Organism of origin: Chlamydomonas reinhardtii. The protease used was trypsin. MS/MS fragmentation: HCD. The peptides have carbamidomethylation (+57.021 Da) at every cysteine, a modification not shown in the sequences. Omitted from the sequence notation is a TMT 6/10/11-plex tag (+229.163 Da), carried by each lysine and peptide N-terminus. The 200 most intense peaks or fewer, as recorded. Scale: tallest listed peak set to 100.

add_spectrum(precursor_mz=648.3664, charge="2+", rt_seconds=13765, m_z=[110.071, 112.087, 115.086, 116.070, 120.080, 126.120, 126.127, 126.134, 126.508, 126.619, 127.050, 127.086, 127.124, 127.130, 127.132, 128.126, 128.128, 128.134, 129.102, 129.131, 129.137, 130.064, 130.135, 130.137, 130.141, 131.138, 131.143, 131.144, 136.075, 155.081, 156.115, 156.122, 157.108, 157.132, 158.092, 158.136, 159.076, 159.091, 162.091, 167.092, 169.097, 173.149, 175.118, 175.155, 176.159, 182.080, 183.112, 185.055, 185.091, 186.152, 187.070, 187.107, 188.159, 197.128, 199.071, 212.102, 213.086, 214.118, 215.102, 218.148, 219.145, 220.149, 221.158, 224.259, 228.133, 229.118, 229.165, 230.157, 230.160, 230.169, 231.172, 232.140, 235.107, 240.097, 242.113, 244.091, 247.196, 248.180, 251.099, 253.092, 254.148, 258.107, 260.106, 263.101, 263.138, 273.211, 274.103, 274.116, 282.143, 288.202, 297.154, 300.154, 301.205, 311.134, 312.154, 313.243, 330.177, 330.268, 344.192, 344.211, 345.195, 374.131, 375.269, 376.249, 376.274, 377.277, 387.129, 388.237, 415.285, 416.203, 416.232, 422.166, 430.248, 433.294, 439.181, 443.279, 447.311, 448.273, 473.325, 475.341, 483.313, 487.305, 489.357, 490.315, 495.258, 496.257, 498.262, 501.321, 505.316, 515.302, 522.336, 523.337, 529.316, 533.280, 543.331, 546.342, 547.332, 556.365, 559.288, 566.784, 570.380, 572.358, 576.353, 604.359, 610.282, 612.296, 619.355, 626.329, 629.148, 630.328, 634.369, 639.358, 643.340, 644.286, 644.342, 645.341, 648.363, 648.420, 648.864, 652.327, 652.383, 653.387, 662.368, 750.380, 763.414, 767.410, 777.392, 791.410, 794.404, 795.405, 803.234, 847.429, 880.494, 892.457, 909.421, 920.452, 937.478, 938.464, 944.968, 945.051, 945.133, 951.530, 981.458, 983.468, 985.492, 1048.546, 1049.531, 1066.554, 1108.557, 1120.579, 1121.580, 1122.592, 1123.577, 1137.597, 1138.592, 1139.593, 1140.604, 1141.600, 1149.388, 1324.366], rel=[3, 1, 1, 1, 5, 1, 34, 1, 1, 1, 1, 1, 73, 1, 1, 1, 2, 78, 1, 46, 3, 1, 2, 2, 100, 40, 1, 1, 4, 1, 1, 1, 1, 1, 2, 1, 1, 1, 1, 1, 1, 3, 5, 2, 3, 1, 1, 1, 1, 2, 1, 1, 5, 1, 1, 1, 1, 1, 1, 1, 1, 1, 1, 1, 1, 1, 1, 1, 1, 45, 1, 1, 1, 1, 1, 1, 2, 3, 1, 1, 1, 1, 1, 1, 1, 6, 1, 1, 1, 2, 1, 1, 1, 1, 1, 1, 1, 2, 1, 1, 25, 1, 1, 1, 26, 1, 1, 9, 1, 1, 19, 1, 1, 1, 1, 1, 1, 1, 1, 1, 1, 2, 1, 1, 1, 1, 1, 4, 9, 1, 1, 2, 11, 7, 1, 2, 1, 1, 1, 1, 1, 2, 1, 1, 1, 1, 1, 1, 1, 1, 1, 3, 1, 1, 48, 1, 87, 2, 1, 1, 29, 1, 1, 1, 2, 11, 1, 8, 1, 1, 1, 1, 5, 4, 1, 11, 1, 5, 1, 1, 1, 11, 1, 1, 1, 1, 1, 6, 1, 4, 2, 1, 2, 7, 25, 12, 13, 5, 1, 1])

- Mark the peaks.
  376.274 y(1)
505.316 y(2)
652.383 y(3)
767.410 y(4)
880.494 y(5)
951.530 y(6)
345.195 b(1)
416.232 b(2)
529.316 b(3)
644.342 b(4)
791.410 b(5)
920.452 b(6)
487.305 y(2)-H2O
634.369 y(3)-H2O
750.380 y(4)-NH3
626.329 b(4)-H2O
388.237 a(2)
501.321 a(3)
763.414 a(5)
892.457 a(6)
639.358 prec-H2O++
648.363 prec++
229.118 int. LD
235.107 int. DF-CO
263.101 int. DF
300.154 int. ALD
120.080 immonium F
230.169 whole tag
126.120 reporter
126.127 reporter
126.134 reporter
127.124 reporter
127.130 reporter
127.132 reporter
128.126 reporter
128.128 reporter
128.134 reporter
129.131 reporter
129.137 reporter
130.135 reporter
130.137 reporter
130.141 reporter
131.138 reporter
131.143 reporter
131.144 reporter
231.172 whole tag 13C
377.277 y(1) 13C
645.341 b(4) 13C
648.864 prec++ 13C
653.387 y(3) 13C

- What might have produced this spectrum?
  - DALDFEK (99%)

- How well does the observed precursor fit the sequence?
  Compared with the calculated m/z (648.3660), the error amounts to +0.6 ppm.

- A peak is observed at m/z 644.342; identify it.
  The m/z 644.342 peak is b(4), meaning the first 4 residues (DALD), charge 1+.

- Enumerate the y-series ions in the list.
  y1, y2, y3, y4, y5 and y6.